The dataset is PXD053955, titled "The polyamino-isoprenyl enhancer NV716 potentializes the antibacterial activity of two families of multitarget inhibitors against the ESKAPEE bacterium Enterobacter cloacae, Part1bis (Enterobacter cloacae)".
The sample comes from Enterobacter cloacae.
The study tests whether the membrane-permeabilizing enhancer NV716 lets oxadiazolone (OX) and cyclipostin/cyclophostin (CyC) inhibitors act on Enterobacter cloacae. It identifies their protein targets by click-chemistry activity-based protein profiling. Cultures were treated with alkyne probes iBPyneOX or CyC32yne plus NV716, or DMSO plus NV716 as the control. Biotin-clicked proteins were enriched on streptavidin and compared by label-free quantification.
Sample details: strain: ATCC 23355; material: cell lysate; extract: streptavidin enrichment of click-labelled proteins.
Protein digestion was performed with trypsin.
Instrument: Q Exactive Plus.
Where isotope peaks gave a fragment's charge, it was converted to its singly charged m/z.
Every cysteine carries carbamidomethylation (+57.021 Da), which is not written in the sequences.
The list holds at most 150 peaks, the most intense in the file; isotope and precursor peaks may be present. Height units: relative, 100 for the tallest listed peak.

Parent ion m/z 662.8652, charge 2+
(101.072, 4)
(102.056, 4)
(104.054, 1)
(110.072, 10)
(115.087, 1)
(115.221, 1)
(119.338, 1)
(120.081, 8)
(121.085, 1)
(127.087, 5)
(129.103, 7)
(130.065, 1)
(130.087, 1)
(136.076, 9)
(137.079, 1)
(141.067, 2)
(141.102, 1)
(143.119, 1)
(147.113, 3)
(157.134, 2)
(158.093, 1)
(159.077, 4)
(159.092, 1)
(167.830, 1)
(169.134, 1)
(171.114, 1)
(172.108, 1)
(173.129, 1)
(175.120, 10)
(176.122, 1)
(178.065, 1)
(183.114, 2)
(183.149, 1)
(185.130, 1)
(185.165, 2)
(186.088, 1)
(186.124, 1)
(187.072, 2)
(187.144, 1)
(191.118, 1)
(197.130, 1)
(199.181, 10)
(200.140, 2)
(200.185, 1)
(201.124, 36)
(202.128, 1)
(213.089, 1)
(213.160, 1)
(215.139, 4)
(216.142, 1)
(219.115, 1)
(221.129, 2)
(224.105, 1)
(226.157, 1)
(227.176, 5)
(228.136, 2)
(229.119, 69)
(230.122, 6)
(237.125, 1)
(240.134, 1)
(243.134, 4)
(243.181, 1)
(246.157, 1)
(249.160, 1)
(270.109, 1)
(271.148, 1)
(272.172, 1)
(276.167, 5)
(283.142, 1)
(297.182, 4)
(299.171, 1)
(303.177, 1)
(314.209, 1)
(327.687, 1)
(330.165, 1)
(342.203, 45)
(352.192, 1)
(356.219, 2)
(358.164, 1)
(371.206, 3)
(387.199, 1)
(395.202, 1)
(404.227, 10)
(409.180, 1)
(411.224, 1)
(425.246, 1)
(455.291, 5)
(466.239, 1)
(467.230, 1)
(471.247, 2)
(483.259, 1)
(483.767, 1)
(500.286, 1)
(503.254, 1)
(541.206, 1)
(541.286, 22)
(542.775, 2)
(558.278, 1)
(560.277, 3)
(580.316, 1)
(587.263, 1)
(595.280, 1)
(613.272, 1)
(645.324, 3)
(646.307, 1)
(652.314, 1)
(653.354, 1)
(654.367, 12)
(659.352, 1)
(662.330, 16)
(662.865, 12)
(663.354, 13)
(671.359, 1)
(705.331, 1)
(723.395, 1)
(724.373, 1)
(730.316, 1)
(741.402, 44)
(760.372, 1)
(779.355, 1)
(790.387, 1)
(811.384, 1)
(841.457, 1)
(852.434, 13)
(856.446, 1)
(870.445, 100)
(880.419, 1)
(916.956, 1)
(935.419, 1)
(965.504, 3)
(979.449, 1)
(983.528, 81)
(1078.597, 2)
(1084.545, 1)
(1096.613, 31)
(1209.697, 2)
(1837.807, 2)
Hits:
1. DLLIESLHQTR, firm, 99%
PTMs: none
Elemental formula: C57H97N17O19
Calculated monoisotopic mass: 1323.7147 Da
Matched intensity: 78%
Bond coverage: 10 of 10
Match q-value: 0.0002
Protein: SEC-C domain-containing protein (HWQ14_16325, A0A7H8UI14)
Protein positions: 553-563
Organism: Enterobacter cloacae
Neutral mass: 1323.716 Da
Residues whose order the peaks leave open: none
Peak labels:
  101.072 Q immonium
  102.056 E immonium
  110.072 H immonium
  158.093 y1-NH3+
  175.120 y1+
  176.122 y1+ M+1
  199.181 int LL-CO
  200.185 int LL-CO M+1
  201.124 a2+
  202.128 a2+ M+1
  215.139 int IE-CO
  216.142 int IE-CO M+1
  227.176 int LL
  229.119 b2+
  230.122 b2+ M+1
  243.134 int IE
  276.167 y2+
  314.209 a3+
  327.687 y5++
  330.165 int IES
  342.203 b3+
  356.219 int LIE
  371.206 y6++
  387.199 y3-NH3+
  404.227 y3+
  455.291 b4+
  466.239 int SLHQ
  483.259 y8-H2O++
  541.286 y4+
  653.354 b6-H2O+
  654.367 y5+
  662.865 precursor++
  671.359 b6+
  723.395 y6-H2O+
  724.373 y6-NH3+
  741.402 y6+
  852.434 y7-H2O+
  870.445 y7+
  983.528 y8+
  1078.597 y9-H2O+
  1096.613 y9+
  1209.697 y10+